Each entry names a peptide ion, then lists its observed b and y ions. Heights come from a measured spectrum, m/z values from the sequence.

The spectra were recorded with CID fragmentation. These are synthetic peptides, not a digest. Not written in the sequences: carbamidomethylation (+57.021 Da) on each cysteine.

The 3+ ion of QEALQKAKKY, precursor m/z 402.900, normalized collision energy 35
<pre>
x=475.295 y=100 y8(2+)
x=513.309 y=38 b9(2+)
x=439.777 y=37 y7(2+)
x=182.081 y=23 y1
x=539.816 y=21 y9(2+)
x=385.214 y=15 b7(2+)
x=383.235 y=13 y6(2+)
x=319.205 y=13 y5(2+)
x=509.308 y=13 y4
x=310.176 y=10 y2
x=258.108 y=10 b2
x=255.158 y=9 y4(2+)
x=637.403 y=6 y5
x=438.271 y=4 y3
x=449.261 y=3 b8(2+)
x=570.288 y=2 b5
x=329.146 y=1 b3
x=442.230 y=1 b4
x=349.695 y=1 b6(2+)
x=698.383 y=1 b6
x=769.420 y=1 b7
x=897.515 y=1 b8
x=765.462 y=1 y6
</pre>

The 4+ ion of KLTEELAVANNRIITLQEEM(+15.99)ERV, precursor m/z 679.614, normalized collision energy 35
<pre>
x=783.454 y=100 b14(2+)
x=833.978 y=74 b15(2+)
x=866.790 y=68 b22(3+)
x=890.520 y=67 b16(2+)
x=825.423 y=61 y21(3+)
x=550.265 y=41 y4
x=808.351 y=41 y6
x=954.549 y=38 b17(2+)
x=726.912 y=36 b13(2+)
x=447.249 y=26 b12(3+)
x=936.409 y=22 y7
x=670.370 y=21 b12(2+)
x=587.637 y=19 y14(3+)
x=556.321 y=19 b15(3+)
x=955.546 y=19 b9
x=785.440 y=18 b7
x=468.708 y=17 y7(2+)
x=916.470 y=14 y15(2+)
x=575.774 y=12 y9(2+)
x=1122.586 y=11 y19(2+)
x=644.339 y=11 y16(3+)
x=880.952 y=10 y14(2+)
x=525.250 y=10 y8(2+)
x=403.230 y=9 y3
x=636.702 y=9 b17(3+)
x=884.509 y=8 b8
x=814.756 y=8 b21(3+)
x=632.316 y=8 y10(2+)
x=404.679 y=8 y6(2+)
x=668.018 y=8 y17(3+)
x=611.316 y=7 y15(3+)
x=601.319 y=7 b5
x=343.234 y=7 b3
x=478.277 y=7 b9(2+)
x=714.403 y=7 b6
x=594.016 y=6 b16(3+)
x=274.187 y=5 y2
x=592.320 y=5 b11(2+)
x=791.741 y=5 y20(3+)
x=472.277 y=5 b4
x=1019.071 y=5 b18(2+)
x=535.298 y=4 b10(2+)
x=393.224 y=4 b7(2+)
x=1150.541 y=4 y9
x=522.638 y=4 b14(3+)
x=1083.592 y=4 b19(2+)
x=549.623 y=3 y13(3+)
x=823.930 y=3 y13(2+)
x=863.118 y=3 y22(3+)
x=722.730 y=3 b19(3+)
x=748.727 y=3 y19(3+)
x=966.004 y=3 y16(2+)
x=242.186 y=3 b2
x=340.158 y=3 y5(2+)
x=705.712 y=2 y18(3+)
x=1001.523 y=2 y17(2+)
x=1049.493 y=2 y8
x=275.636 y=1 y4(2+)
x=511.608 y=1 y12(3+)
x=1069.589 y=1 b10
x=1183.632 y=1 b11
x=236.642 y=1 b4(2+)
x=301.163 y=1 b5(2+)
x=1263.625 y=1 y10
x=202.119 y=1 y3(2+)
x=1237.631 y=1 y21(2+)
x=679.308 y=1 y5
x=1565.901 y=1 b14
x=1221.631 y=1 b21(2+)
x=1666.949 y=1 b15
x=1532.810 y=1 y12
x=1452.817 y=1 b13
</pre>

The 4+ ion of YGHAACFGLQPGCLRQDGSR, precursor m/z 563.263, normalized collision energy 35
<pre>
x=573.278 y=100 y10(2+)
x=553.248 y=44 b10(2+)
x=489.219 y=17 b9(2+)
x=382.521 y=15 y10(3+)
x=637.307 y=13 y11(2+)
x=722.360 y=8 y13(2+)
x=530.932 y=4 y14(3+)
x=432.677 y=3 b8(2+)
x=864.346 y=3 b8
x=693.849 y=3 y12(2+)
x=524.751 y=3 y9(2+)
x=462.902 y=2 y12(3+)
x=425.207 y=2 y11(3+)
x=500.225 y=2 b5
x=404.166 y=2 b7(2+)
x=977.430 y=2 b9
x=630.285 y=2 b12(2+)
x=416.225 y=2 y7(2+)
x=677.320 y=2 y18(3+)
x=795.894 y=2 y14(2+)
x=660.256 y=2 b6
x=1105.488 y=2 b10
x=807.324 y=2 b7
x=584.275 y=2 y15(3+)
x=644.626 y=1 b17(3+)
x=319.172 y=1 y3
x=663.633 y=1 b18(3+)
x=710.300 y=1 b13(2+)
x=434.199 y=1 y4
x=496.241 y=1 y8(2+)
x=692.644 y=1 b19(3+)
x=696.327 y=1 y19(3+)
x=718.359 y=1 y6
x=606.284 y=1 b16(3+)
x=330.632 y=1 b6(2+)
x=175.119 y=1 y1
x=331.163 y=1 y8(3+)
x=607.954 y=1 y16(3+)
x=429.188 y=1 b4
x=358.151 y=1 b3
x=350.170 y=1 y9(3+)
x=262.151 y=1 y2
x=240.125 y=1 y6(3+)
x=215.098 y=1 b4(2+)
x=831.443 y=1 y7
x=281.633 y=1 y5(2+)
x=875.909 y=1 y15(2+)
x=221.092 y=1 b2
x=277.819 y=1 y7(3+)
x=1038.462 y=1 b19(2+)
x=994.946 y=1 b18(2+)
x=911.428 y=1 y16(2+)
x=179.579 y=1 b3(2+)
x=1273.607 y=1 y11
x=966.436 y=1 b17(2+)
x=1015.476 y=1 y18(2+)
x=1048.495 y=1 y9
</pre>

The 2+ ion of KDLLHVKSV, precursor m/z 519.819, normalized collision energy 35
<pre>
x=417.763 y=100 b7(2+)
x=461.279 y=97 b8(2+)
x=470.297 y=88 b4
x=706.425 y=88 b6
x=910.536 y=43 y8
x=834.520 y=41 b7
x=569.341 y=40 y5
x=607.356 y=40 b5
x=795.509 y=34 y7
x=333.213 y=32 y3
x=432.282 y=27 y4
x=205.118 y=23 y2
x=455.771 y=15 y8(2+)
x=244.129 y=15 b2
x=682.425 y=14 y6
x=357.213 y=10 b3
x=921.552 y=6 b8
x=398.258 y=4 y7(2+)
x=353.716 y=3 b6(2+)
x=304.182 y=2 b5(2+)
x=285.174 y=1 y5(2+)
x=235.652 y=1 b4(2+)
</pre>

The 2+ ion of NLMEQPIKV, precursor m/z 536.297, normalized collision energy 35
<pre>
x=844.460 y=100 y7
x=826.413 y=71 b7
x=713.329 y=37 b6
x=713.419 y=37 y6
x=477.758 y=37 b8(2+)
x=246.181 y=31 y2
x=456.318 y=27 y4
x=228.134 y=26 b2
x=616.276 y=21 b5
x=359.175 y=15 b3
x=359.265 y=15 y3
x=584.377 y=11 y5
x=488.217 y=10 b4
x=954.508 y=7 b8
x=479.276 y=6 y8(2+)
x=422.733 y=4 y7(2+)
x=957.544 y=1 y8
x=357.213 y=1 y6(2+)
x=292.692 y=1 y5(2+)
</pre>

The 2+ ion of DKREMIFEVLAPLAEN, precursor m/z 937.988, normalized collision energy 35
<pre>
x=1332.698 y=100 b11
x=543.277 y=52 y5
x=1261.661 y=40 b10
x=871.961 y=34 b15(2+)
x=880.474 y=23 y15(2+)
x=1148.577 y=21 b9
x=614.314 y=20 y6
x=773.397 y=16 b6
x=807.440 y=16 b14(2+)
x=920.466 y=16 b7
x=1049.508 y=15 b8
x=771.921 y=12 b13(2+)
x=715.379 y=9 b12(2+)
x=666.853 y=6 b11(2+)
x=727.398 y=4 y7
x=826.467 y=3 y8
x=1102.578 y=3 y10
x=660.313 y=3 b5
x=525.258 y=2 b8(2+)
x=631.334 y=2 b10(2+)
x=816.427 y=2 y14(2+)
x=574.792 y=1 b9(2+)
x=1542.835 y=1 b13
x=333.140 y=1 y3
x=955.509 y=1 y9
x=529.273 y=1 b4
x=1215.662 y=1 y11
x=1613.872 y=1 b14
x=1631.846 y=1 y14
x=446.225 y=1 y4
x=400.230 y=1 b3
x=1429.751 y=1 b12
x=1346.702 y=1 y12
x=262.103 y=1 y2
x=1475.745 y=1 y13
x=1742.915 y=1 b15
</pre>

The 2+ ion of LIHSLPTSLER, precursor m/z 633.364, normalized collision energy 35
<pre>
x=520.280 y=100 y9(2+)
x=702.378 y=65 y6
x=902.494 y=33 y8
x=546.308 y=21 b10(2+)
x=564.350 y=16 b5
x=815.462 y=14 y7
x=364.234 y=12 b3
x=451.266 y=6 b4
x=1039.553 y=5 y9
x=576.822 y=4 y10(2+)
x=605.325 y=2 y5
x=1091.609 y=1 b10
x=504.278 y=1 y4
x=849.483 y=1 b8
x=962.567 y=1 b9
x=417.246 y=1 y3
x=304.162 y=1 y2
x=762.451 y=1 b7
x=227.175 y=1 b2
x=661.403 y=1 b6
x=303.166 y=1 y5(2+)
x=351.693 y=1 y6(2+)
x=1152.637 y=1 y10
x=425.245 y=1 b8(2+)
x=408.235 y=1 y7(2+)
x=381.729 y=1 b7(2+)
</pre>